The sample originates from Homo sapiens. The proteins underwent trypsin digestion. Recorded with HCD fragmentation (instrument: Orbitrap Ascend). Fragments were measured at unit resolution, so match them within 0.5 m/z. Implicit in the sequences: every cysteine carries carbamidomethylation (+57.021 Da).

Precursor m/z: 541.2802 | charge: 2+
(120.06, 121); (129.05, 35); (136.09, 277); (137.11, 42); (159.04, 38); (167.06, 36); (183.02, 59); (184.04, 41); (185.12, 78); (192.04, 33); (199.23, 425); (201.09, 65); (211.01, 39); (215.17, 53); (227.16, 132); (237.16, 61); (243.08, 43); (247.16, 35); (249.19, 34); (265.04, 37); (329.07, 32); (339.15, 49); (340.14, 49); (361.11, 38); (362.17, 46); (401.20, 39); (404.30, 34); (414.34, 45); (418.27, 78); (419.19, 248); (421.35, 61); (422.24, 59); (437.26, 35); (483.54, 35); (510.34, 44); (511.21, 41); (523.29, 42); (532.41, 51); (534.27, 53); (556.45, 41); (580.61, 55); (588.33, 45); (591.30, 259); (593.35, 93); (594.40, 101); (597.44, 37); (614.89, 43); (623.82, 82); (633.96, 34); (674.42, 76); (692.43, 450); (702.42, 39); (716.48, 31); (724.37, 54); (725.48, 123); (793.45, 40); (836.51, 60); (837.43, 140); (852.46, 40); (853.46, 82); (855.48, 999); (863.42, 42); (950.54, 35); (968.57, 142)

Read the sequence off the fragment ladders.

The precursor's neutral mass is 1080.546 Da, given m/z 541.2802 and charge 2+.

y ladder as read from the C-terminus, with water plus a proton (19.018) as the base:
y? 185.12: +166.10 = an unassigned stretch
y? 419.19: +234.07 = a gap consistent with A + Y, or F + S, or H + P, or M(+15.99) + S
y? 534.27: +115.08 = D
y? 591.30: +57.03 = G
y? 692.43: +101.13 = T
y? 855.48: +163.05 = Y
y? 968.57: +113.09 = L/I
Delta (MH+ - last y): 112.98 = L/I

Reading, N- to C-terminus: LLYTGD[234.07 Da][166.10 Da] (unresolved stretches are given as masses). Mass does not tell L from I, so L stands for either.

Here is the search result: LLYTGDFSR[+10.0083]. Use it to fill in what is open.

- FS: calculated 234.100, observed 234.07
- R[+10.0083]: calculated 166.109, observed 166.10
The whole peptide comes to 1080.548 Da, against 1080.546 measured.

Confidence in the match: 0.99
Assigned peaks: 855.48 y7, 692.43 y6, 199.23 a2, 136.09 imm(Y), 591.30 y5, 419.19 y3, 968.57 y8, 837.43 y7-H2O, 227.16 b2, 120.06 imm(F), 185.12 y1, 674.42 y6-H2O, 534.27 y4, 362.17 a3, 401.20 y3-H2O, 167.06 y1-H2O, 950.54 y8-H2O